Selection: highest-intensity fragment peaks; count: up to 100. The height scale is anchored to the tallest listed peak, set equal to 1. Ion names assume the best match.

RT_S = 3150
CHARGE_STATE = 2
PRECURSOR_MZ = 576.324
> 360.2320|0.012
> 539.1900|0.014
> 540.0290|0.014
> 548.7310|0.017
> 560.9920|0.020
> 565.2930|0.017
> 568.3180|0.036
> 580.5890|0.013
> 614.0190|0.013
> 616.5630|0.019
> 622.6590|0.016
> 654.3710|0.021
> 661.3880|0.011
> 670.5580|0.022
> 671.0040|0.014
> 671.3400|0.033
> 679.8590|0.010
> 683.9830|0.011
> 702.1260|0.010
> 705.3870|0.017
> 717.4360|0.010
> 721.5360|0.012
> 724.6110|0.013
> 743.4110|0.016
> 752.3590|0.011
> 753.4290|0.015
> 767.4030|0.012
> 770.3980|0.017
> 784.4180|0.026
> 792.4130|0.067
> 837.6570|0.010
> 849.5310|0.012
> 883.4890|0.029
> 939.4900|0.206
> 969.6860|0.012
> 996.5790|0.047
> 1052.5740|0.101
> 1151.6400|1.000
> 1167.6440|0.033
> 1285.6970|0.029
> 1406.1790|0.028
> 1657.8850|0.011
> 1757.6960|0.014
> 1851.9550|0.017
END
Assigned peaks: 568.3180 -> y4, 705.3870 -> y5 +H, 792.4130 -> y6 +S, 939.4900 -> y7 +F, 1052.5740 -> y8 +L, 360.2320 -> b3 +VLF, 770.3980 -> b6 +SHW, 883.4890 -> b7 +L, 996.5790 -> b8 +L, 1151.6400 -> prec
Match: VLFSHWLLH - 99%
Modified residues: none
Formula: C58H82N14O11
Monoisotopic mass: 1150.6287 Da
Measured neutral mass: 1150.633 Da
Residues the ladder does not order: none

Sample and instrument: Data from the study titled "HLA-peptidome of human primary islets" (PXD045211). This one is from Homo sapiens. Sample details: material: pancreatic islets; clinical group: non-diabetic donor; treatment: none (untreated); extract: HLA class I-bound peptides (W6/32 immunoprecipitation). The peptides were measured without protease digestion. Source instrument: timsTOF SCP.